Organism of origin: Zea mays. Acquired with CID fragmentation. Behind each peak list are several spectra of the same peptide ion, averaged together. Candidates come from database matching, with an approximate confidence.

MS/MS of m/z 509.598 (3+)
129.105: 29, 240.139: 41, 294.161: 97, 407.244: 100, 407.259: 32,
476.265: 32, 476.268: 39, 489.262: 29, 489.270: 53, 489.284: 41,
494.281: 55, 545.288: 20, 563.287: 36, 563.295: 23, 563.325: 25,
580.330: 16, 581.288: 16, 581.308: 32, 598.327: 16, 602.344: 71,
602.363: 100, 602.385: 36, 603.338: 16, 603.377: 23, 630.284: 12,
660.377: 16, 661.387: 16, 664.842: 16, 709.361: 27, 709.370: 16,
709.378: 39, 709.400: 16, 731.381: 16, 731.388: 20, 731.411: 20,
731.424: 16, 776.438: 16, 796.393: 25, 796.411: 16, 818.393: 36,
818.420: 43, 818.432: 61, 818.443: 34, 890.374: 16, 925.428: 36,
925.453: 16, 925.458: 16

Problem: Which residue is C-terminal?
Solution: Residue: valine (V).

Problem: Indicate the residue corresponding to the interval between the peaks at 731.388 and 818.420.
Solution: The distance between the peaks is 87.032, which fits the residue mass of serine (S), 87.032.

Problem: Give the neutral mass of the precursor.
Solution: Neutral mass = 3 × (m/z − 1.00728) = 1525.772 Da.

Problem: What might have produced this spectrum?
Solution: HGVLSSQSELDQKV, 0.99

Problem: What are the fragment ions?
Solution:
294.161: b3
407.244: b4
476.265: b5-H2O
489.270: y4
494.281: b5
563.295: b6-H2O
581.308: b6
602.344: y5
603.338: y5 isotope
709.361: b7
731.388: y6
796.393: b8
818.420: y7
925.428: b9

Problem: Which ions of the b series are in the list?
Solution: b3, b4, b5, b6, b7, b8 and b9.